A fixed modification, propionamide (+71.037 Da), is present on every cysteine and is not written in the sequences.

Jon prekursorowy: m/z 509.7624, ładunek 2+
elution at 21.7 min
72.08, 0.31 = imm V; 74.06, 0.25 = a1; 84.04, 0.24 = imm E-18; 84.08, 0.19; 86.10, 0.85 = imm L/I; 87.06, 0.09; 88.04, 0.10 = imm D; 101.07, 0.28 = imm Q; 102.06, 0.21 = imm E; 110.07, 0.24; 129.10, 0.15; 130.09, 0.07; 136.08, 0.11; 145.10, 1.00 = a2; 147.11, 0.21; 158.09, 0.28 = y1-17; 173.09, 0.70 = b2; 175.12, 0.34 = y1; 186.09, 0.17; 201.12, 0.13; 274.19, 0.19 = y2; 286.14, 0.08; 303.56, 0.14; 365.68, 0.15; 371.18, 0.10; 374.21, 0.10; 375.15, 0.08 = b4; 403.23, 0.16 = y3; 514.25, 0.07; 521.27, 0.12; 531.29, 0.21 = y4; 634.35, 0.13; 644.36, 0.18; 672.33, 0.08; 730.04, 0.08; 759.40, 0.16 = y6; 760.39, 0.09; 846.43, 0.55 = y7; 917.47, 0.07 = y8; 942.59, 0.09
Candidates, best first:
  TASDLQEVR, 99%
Theoretical neutral mass: 1017.5091 Da; Precursor mass error: +1.1 ppm; Share of listed intensity explained: 68%; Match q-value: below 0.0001; Taxon: Bos taurus; Measured neutral mass: 1017.510 Da

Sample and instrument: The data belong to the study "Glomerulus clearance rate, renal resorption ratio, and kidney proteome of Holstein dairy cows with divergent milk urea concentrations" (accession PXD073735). Source organism: Bos taurus. Sample details: strain: German Holstein; material: kidney cortex and medulla; medium: total mixed ration, 15% crude protein. Digestion protease: trypsin. The instrument in this experiment was Q Exactive HF.